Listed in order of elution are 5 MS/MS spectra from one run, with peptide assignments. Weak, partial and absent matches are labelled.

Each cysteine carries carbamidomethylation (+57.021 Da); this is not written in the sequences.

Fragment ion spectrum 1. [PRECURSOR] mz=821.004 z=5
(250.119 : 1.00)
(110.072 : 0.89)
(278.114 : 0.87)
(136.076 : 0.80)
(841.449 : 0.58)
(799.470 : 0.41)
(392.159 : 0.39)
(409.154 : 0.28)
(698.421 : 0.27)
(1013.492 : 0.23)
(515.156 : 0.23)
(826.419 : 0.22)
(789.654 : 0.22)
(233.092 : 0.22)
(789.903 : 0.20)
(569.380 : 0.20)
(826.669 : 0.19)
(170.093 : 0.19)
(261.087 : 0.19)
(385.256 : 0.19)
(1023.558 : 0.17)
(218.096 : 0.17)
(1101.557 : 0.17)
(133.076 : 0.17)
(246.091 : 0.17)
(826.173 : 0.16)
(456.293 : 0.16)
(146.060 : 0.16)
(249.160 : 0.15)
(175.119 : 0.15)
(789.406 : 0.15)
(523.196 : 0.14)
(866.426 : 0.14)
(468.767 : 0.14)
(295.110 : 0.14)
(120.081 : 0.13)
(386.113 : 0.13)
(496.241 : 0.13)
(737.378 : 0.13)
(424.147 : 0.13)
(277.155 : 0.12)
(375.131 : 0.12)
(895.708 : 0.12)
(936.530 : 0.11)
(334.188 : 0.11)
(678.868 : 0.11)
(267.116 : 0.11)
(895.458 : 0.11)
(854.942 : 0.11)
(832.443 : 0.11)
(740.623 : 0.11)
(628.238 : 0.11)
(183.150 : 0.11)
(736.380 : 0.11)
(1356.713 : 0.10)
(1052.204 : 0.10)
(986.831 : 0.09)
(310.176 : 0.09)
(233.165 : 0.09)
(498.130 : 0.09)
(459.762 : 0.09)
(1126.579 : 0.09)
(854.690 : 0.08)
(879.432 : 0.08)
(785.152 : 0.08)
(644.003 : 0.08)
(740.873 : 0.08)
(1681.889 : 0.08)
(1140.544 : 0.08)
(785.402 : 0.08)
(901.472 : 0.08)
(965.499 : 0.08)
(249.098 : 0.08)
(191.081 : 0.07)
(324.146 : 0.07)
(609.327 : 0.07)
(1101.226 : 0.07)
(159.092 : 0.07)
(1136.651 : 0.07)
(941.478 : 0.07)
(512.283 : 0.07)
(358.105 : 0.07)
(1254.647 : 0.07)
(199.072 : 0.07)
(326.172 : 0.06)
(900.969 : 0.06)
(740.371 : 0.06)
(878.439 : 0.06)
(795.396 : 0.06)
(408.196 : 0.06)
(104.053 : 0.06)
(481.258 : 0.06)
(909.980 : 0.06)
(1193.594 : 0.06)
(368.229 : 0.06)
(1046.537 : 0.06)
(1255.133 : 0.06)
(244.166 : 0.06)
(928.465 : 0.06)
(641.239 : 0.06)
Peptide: NYNMYIFPVHWQFGQLDQHPIDGYLSHTELAPLR at M+1 (leaning); or NYNMYIFPVHWQFGQ(+0.98)LDQHPIDGYLSHTELAPLR (doubtful)
Fragment assignments (first sequence):
- 104.053: imm M
- 110.072: imm H
- 120.081: imm F
- 136.076: imm Y
- 159.092: imm W
- 175.119: y1
- 218.096: NM-CO internal
- 246.091: NM internal
- 249.160: YI-CO internal
- 250.119: a2
- 261.087: b2-NH3
- 267.116: MY-CO internal
- 277.155: YI internal
- 278.114: b2
- 295.110: MY internal
- 324.146: HW internal
- 326.172: PID internal
- 334.188: PVH internal
- 368.229: y3-NH3
- 375.131: b3-NH3
- 385.256: y3
- 392.159: b3
- 408.196: MYI internal
- 409.154: YNM internal
- 456.293: y4
- 459.762: y8-H2O²⁺
- 468.767: y8²⁺
- 481.258: FPVH internal
- 512.283: y9²⁺
- 523.196: b4
- 569.380: y5
- 678.868: y12²⁺
- 698.421: y6
- 736.380: y13²⁺
- 795.396: PVHWQF internal
- 799.470: y7
- 832.443: y15-H2O²⁺
- 841.449: y15²⁺
- 900.969: y16-H2O²⁺
- 901.472: y16-NH3²⁺
- 909.980: y16²⁺
- 936.530: y8
- 965.499: y17-NH3²⁺
- 986.831: y25³⁺
- 1023.558: y9
- 1052.204: y27³⁺
- 1101.226: y28³⁺
- 1101.557: y28³⁺ 13C
- 1136.651: y10
- 1356.713: y12
- 1681.889: y15

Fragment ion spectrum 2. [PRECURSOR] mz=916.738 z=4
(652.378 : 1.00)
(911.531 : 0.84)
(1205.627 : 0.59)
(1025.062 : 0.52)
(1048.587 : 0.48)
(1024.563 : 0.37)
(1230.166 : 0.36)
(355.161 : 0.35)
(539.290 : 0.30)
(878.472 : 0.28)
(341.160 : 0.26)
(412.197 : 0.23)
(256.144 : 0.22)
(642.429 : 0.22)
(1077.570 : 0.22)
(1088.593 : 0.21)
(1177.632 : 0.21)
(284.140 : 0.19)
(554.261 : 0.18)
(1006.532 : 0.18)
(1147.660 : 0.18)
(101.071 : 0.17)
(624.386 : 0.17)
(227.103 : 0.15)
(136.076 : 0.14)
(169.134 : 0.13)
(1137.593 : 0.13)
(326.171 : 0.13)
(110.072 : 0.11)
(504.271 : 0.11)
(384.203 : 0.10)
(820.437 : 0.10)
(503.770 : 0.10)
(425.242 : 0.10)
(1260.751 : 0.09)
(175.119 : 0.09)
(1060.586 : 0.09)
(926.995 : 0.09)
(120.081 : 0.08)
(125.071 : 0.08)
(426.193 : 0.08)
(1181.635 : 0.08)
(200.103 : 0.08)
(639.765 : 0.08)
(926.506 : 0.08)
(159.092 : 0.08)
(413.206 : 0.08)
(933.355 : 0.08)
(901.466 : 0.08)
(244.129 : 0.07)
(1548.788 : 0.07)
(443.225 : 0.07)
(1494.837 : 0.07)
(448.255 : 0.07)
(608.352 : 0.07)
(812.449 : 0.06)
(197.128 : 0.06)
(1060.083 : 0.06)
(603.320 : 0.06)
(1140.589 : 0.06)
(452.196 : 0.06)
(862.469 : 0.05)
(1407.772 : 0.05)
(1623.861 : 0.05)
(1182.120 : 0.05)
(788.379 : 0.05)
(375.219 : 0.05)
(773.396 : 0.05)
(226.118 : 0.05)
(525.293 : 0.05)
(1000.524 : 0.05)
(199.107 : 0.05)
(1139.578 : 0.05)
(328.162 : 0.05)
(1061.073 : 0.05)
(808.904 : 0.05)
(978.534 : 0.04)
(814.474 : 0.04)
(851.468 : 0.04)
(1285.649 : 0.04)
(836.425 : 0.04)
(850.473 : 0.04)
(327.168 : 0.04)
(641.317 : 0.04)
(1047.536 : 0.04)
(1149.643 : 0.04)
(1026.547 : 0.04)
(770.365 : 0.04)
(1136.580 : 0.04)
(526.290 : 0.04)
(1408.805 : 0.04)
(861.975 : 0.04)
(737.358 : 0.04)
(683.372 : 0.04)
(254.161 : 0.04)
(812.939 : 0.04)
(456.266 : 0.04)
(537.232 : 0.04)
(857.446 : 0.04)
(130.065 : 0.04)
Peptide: RPSPTLPEQAQPWGAPVEVESFLVHPGDLLQLR (confident)
Fragment assignments:
- 101.071: imm Q
- 110.072: imm H
- 120.081: imm F
- 159.092: imm W
- 169.134: PV-CO internal
- 175.119: y1
- 197.128: PV internal
- 199.107: PT internal
- 200.103: QA internal
- 226.118: QP internal
- 227.103: PE internal
- 254.161: b2
- 256.144: PW-CO internal
- 284.140: PW internal
- 326.171: PVE internal
- 328.162: QAQ internal
- 341.160: PWG internal
- 355.161: PEQ internal
- 375.219: b7²⁺
- 412.197: QPW internal
- 425.242: PVEV internal
- 456.266: y8²⁺
- 503.770: b9²⁺
- 504.271: b9²⁺ 13C
- 539.290: b5
- 554.261: PEQAQ internal
- 603.320: b11²⁺
- 624.386: a6
- 641.317: PVEVES internal
- 642.429: y5
- 652.378: b6
- 683.372: y18³⁺
- 773.396: b14²⁺
- 808.904: b15²⁺
- 812.449: y14²⁺
- 814.474: y7
- 820.437: y22³⁺
- 850.473: a8
- 857.446: b16²⁺
- 861.975: y15²⁺
- 878.472: b8
- 911.531: y8
- 926.506: y16²⁺
- 978.534: a9
- 1006.532: b9
- 1024.563: y18²⁺
- 1025.062: y18²⁺ 13C
- 1048.587: y9
- 1060.083: y19²⁺
- 1060.586: y19²⁺ 13C
- 1077.570: b10
- 1088.593: y20²⁺
- 1137.593: y31³⁺
- 1147.660: y10
- 1177.632: a11
- 1181.635: y21²⁺
- 1205.627: b11
- 1230.166: y22²⁺
- 1260.751: y11
- 1285.649: b12-NH3
- 1494.837: y13
- 1623.861: y14

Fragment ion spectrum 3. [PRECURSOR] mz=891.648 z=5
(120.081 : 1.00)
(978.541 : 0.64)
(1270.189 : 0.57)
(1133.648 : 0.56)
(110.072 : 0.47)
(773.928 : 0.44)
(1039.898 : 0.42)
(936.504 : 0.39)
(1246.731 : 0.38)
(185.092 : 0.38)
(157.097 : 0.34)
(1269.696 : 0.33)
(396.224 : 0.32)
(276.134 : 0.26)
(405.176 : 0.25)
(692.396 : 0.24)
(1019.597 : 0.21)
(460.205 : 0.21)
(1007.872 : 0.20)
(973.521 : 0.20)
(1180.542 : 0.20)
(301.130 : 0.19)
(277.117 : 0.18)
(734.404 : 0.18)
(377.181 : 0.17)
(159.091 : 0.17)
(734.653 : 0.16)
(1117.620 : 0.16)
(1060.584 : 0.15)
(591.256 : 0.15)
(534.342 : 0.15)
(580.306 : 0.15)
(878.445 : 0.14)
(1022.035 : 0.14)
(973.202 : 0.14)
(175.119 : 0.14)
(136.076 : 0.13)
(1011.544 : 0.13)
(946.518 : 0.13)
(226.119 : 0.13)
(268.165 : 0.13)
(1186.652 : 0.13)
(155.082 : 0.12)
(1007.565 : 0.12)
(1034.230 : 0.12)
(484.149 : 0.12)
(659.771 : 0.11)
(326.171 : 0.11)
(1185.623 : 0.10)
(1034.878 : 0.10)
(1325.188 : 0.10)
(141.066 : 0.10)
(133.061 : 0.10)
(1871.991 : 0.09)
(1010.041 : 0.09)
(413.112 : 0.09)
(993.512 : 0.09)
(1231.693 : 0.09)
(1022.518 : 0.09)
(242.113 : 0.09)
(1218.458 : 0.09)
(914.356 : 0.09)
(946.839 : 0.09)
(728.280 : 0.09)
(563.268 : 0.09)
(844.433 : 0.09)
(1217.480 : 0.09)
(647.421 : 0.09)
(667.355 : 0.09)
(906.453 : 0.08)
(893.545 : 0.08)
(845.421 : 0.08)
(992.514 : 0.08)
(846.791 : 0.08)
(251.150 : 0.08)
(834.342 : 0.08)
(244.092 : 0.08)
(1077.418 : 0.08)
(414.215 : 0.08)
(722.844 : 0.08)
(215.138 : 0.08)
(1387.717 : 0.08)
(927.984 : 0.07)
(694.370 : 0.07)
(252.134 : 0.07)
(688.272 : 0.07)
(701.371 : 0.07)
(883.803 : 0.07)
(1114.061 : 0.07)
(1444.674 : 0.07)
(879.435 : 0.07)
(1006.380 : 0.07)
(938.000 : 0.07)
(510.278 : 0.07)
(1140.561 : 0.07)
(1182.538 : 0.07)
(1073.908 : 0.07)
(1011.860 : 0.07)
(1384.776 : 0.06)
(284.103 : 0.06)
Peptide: AGFEWNEDGAGTTPSPGLQPAHLTFPLDYHLNQPFIFVLR at M+1 (fairly confident)
Fragment assignments:
- 110.072: imm H
- 120.081: imm F
- 136.076: imm Y
- 155.082: PG internal
- 157.097: PS-CO internal
- 159.091: imm W
- 175.119: y1
- 185.092: PS internal
- 215.138: LT internal
- 226.119: QP internal
- 242.113: SPG internal
- 244.092: NE internal
- 251.150: HL internal
- 268.165: PGL internal
- 276.134: b3
- 277.117: FE internal
- 301.130: WN internal
- 326.171: PLD internal
- 377.181: a4
- 396.224: PGLQ internal
- 405.176: b4
- 414.215: YHL internal
- 534.342: y4
- 580.306: PSPGLQ internal
- 591.256: b5
- 647.421: y5
- 667.355: PAHLTF internal
- 688.272: b6-NH3
- 692.396: y11²⁺
- 773.928: y12²⁺
- 834.342: b7
- 846.791: y21³⁺
- 927.984: y15-NH3²⁺
- 936.504: y15²⁺
- 978.541: y25³⁺
- 1006.380: b9
- 1010.041: y16²⁺
- 1019.597: y8
- 1039.898: y27³⁺
- 1060.584: y17²⁺
- 1077.418: b10
- 1114.061: precursor⁴⁺
- 1133.648: y9
- 1185.623: y19²⁺
- 1217.480: b12-H2O
- 1218.458: b12-NH3
- 1246.731: y10
- 1269.696: y21²⁺
- 1270.189: y21²⁺ 13C
- 1325.188: y22-NH3²⁺
- 1871.991: y15

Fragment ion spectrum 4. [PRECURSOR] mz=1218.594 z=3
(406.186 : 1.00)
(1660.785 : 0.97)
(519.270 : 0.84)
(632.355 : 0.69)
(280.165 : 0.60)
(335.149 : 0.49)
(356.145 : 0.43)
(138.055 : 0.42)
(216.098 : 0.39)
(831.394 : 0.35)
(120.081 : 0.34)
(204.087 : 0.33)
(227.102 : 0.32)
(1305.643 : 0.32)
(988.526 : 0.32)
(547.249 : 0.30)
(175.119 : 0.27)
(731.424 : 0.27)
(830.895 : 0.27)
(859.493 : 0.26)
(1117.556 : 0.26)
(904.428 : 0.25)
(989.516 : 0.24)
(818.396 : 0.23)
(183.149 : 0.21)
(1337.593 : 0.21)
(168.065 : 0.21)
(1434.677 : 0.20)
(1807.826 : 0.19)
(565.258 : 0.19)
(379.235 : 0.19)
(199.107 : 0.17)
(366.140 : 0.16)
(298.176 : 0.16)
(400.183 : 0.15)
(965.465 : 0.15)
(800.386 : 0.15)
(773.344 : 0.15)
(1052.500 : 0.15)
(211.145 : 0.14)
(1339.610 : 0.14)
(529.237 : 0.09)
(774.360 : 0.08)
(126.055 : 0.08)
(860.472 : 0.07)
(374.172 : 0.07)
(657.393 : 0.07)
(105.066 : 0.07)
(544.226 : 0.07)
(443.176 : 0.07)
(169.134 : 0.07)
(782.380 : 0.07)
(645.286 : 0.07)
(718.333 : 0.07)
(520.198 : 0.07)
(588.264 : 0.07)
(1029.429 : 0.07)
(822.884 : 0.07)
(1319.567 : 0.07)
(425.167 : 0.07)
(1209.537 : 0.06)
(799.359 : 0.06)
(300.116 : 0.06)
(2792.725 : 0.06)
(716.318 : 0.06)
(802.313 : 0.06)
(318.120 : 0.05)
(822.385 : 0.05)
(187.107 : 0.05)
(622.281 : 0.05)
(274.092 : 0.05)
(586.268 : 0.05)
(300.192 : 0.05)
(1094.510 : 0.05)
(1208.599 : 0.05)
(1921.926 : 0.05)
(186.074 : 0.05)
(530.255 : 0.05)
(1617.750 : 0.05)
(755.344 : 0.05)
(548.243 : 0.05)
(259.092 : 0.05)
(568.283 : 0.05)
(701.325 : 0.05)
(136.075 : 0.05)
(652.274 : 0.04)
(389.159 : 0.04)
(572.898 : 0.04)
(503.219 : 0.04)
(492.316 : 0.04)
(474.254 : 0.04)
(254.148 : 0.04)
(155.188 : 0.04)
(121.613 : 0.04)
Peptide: SQTTFGPVFEDQPLSVLFPEESTEEQVLLACR (confident)
Fragment assignments:
- 120.081: imm F
- 175.119: y1
- 183.149: PL-CO internal
- 187.107: SV internal
- 199.107: PE-CO internal
- 211.145: PL internal
- 216.098: b2
- 227.102: PE internal
- 254.148: GPV internal
- 259.092: EE internal
- 280.165: PLS-H2O internal
- 298.176: PLS internal
- 300.116: b3-NH3
- 300.192: LSV internal
- 318.120: y2-NH3
- 335.149: y2
- 356.145: PEE internal
- 374.172: FPE internal
- 389.159: y3-NH3
- 400.183: b4-H2O
- 406.186: y3
- 443.176: PEES internal
- 519.270: y4
- 520.198: FEDQ internal
- 544.226: PEEST internal
- 547.249: b5-H2O
- 548.243: b5-NH3
- 565.258: b5
- 588.264: PVFED internal
- 622.281: b6
- 632.355: y5
- 657.393: PLSVLF internal
- 701.325: b7-H2O
- 731.424: y6
- 782.380: y13²⁺
- 800.386: b8-H2O
- 818.396: b8
- 822.385: y14-NH3²⁺
- 822.884: y14-NH3²⁺ 13C
- 830.895: y14²⁺
- 831.394: y14²⁺ 13C
- 859.493: y7
- 904.428: y15²⁺
- 965.465: b9
- 988.526: y8
- 1094.510: b10
- 1117.556: y9
- 1209.537: b11
- 1305.643: y11
- 1319.567: b12-H2O
- 1337.593: b12
- 1434.677: b13
- 1617.750: b15-NH3
- 1660.785: y14
- 1807.826: y15

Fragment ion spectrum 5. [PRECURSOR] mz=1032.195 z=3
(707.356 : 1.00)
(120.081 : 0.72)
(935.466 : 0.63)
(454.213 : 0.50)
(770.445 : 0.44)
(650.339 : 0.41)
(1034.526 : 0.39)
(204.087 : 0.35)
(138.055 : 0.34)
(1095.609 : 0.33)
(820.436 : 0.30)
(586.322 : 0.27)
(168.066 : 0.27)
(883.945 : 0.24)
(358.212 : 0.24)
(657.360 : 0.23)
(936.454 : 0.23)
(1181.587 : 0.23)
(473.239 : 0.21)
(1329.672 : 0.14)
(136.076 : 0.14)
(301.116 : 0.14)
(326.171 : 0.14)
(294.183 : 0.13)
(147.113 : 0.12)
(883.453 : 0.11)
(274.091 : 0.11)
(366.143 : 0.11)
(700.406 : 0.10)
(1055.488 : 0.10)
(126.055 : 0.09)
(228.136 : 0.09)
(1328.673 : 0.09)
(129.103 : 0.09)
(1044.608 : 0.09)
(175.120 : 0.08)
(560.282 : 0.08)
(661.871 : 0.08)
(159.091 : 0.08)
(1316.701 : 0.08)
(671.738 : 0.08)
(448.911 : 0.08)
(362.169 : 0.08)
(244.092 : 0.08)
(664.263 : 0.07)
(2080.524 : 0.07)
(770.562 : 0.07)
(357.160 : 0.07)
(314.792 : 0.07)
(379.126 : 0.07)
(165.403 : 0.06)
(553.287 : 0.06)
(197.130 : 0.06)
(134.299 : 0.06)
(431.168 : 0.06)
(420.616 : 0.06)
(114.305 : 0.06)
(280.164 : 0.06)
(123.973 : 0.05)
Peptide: LPFLDIAPLDIGGADQEFFVDIGPVCFK at M+1 (fairly confident)
Fragment assignments:
- 120.081: imm F
- 129.103: y1-H2O
- 147.113: y1
- 197.130: PV internal
- 228.136: IGG internal
- 244.092: DQ internal
- 294.183: y2
- 301.116: GGAD internal
- 326.171: PLD internal
- 357.160: PVC internal
- 358.212: b3
- 362.169: FVD internal
- 454.213: y3
- 473.239: PFLD internal
- 553.287: y4
- 586.322: b5
- 650.339: y5
- 657.360: PFLDIA internal
- 707.356: y6
- 770.445: b7
- 820.436: y7
- 935.466: y8
- 1034.526: y9
- 1095.609: b10
- 1181.587: y10
- 1328.673: y11
- 1329.672: y11 13C

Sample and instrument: Sample species: Homo sapiens. CSF proteins reduced (DTT), alkylated (iodoacetamide), trypsin digested; nanoUPLC C18 HSS T3 column, 120 min gradient; Q Exactive DDA Top12; Progenesis label-free quantification, Mascot search. Experimental condition: material: cerebrospinal fluid; method: label-free nanoLC-MS/MS, Q Exactive DDA Top12. How were the ions fragmented? By HCD.